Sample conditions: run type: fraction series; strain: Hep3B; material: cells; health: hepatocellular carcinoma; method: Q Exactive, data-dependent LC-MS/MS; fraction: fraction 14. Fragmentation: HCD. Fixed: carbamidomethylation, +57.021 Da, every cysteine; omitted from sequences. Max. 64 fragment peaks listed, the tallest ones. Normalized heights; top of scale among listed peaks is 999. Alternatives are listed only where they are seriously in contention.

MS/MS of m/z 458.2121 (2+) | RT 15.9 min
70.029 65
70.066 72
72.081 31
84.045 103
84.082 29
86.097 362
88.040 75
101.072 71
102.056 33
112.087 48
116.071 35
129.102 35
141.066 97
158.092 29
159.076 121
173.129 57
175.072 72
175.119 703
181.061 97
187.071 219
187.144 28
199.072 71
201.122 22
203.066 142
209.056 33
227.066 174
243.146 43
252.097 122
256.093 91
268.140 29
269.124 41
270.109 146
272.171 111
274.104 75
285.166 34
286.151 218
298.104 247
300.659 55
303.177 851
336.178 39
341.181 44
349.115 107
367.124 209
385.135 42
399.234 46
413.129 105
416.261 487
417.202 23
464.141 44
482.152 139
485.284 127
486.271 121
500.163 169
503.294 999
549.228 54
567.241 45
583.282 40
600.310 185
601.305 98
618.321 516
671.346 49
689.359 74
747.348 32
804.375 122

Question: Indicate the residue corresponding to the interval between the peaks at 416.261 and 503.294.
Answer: gap=87.033; residue=serine (S); residue mass=87.032

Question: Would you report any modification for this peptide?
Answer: Yes, the peptide is modified: cyclisation to pyroglutamate on the N-terminus.

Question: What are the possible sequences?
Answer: [Gln->pyro-Glu]-QDADSLQR
Reliability: 99%

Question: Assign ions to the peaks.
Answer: 84.045 is a1 | 86.097 is L/I immonium | 88.040 is D immonium | 101.072 is Q immonium | 112.087 is R-NH3 immonium | 158.092 is y1-NH3 | 159.076 is internal DA-CO | 173.129 is internal SL-CO | 175.072 is internal DS-CO | 175.119 is y1 | 187.071 is internal DA | 199.072 is a2 | 201.122 is internal SL | 203.066 is internal DS | 209.056 is b2-H2O | 227.066 is b2 | 243.146 is y4-H2O²⁺ | 256.093 is internal ADS-H2O | 270.109 is a3 | 274.104 is internal ADS | 285.166 is y2-H2O | 286.151 is y2-NH3 | 298.104 is b3 | 300.659 is y5-H2O²⁺ | 303.177 is y2 | 336.178 is y6-H2O²⁺ | 385.135 is a4 | 399.234 is y3-NH3 | 413.129 is b4 | 416.261 is y3 | 482.152 is b5-H2O | 485.284 is y4-H2O | 486.271 is y4-NH3 | 500.163 is b5 | 503.294 is y4 | 600.310 is y5-H2O | 618.321 is y5 | 671.346 is y6-H2O | 689.359 is y6

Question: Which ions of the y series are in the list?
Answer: y1, y2, y3, y4, y5 and y6.

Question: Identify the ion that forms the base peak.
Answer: What appears at m/z 503.294 is y4, namely the last 4 residues (SLQR), charge 1+.

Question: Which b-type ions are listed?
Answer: b2, b3, b4 and b5.